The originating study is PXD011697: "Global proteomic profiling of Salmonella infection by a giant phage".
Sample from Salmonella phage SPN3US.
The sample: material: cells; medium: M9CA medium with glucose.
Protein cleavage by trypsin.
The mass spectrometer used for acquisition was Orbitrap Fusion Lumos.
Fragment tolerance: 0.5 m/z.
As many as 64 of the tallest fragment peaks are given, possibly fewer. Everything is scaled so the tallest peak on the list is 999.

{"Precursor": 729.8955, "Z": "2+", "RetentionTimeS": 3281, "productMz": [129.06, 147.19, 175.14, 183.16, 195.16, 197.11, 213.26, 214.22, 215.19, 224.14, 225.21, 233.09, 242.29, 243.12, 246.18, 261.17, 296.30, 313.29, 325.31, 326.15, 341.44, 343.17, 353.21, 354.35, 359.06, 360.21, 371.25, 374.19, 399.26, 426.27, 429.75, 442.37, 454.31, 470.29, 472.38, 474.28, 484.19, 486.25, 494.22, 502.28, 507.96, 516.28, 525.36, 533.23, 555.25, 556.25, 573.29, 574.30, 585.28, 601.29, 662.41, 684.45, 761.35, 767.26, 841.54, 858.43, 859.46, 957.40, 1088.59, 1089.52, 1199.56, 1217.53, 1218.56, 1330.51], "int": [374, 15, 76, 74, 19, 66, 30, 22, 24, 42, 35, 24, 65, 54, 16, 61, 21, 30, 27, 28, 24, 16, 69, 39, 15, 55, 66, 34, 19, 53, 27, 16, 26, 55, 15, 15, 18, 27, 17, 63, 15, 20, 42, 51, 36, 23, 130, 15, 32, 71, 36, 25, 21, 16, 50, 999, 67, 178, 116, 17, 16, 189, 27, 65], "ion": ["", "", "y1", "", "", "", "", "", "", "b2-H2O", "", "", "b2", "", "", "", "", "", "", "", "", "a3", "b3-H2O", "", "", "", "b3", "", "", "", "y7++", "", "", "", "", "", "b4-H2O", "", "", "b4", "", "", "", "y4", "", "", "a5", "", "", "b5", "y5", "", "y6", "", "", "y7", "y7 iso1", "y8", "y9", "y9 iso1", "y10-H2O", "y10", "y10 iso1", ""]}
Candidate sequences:
1) KLEMVPVEC(+57.02)VVR: 99%
Modifications: carbamidomethylation on C9; Elemental formula: C63H111N17O18S2; Monoisotopic mass: 1457.7734 Da; Error: +2.1 ppm; Explained intensity: 59%; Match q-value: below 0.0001; Order not fixed by the main ion series: K1-L2, C9-V11